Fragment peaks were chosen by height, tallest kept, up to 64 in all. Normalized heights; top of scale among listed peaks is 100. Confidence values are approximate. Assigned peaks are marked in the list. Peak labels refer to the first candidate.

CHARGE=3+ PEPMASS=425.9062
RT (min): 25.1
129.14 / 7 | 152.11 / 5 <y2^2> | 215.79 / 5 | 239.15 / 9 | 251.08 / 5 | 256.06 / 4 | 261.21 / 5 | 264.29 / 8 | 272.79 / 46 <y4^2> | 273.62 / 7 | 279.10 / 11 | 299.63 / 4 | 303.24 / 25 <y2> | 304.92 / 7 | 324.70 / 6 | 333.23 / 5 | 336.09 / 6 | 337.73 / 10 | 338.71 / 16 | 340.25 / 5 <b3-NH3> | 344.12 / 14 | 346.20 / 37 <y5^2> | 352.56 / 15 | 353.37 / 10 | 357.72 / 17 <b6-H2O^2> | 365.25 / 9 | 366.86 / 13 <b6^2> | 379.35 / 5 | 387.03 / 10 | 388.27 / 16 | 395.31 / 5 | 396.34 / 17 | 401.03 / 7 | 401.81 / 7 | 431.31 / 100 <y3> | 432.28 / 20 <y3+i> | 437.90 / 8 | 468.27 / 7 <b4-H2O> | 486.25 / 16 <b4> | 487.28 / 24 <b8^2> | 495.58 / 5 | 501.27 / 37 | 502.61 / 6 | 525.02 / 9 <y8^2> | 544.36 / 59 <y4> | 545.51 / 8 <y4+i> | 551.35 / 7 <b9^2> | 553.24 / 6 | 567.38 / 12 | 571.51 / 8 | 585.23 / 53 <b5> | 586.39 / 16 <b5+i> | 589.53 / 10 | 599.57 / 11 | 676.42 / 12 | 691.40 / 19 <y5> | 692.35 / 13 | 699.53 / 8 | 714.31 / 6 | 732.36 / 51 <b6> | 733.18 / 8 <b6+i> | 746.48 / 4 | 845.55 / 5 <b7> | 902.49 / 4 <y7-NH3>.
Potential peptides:
- VKEEVFIQQR | 90%
- SPMDLSTIKRK | 5%
The fragments do not clearly separate these candidates.
Formula: C57H94N16O17; Error: -1.2 ppm; Explained intensity: 59%; Neutral mass: 1274.697 Da

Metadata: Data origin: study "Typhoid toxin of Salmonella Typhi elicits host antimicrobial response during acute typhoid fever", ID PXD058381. The sample material stems from Homo sapiens. Sample details: material: blood plasma, immunodepleted of 14 abundant proteins. The protein sample was treated with trypsin for digestion. Spectra were recorded on LTQ Orbitrap Elite using CID fragmentation. MS2 resolution: low (0.5 m/z tolerance).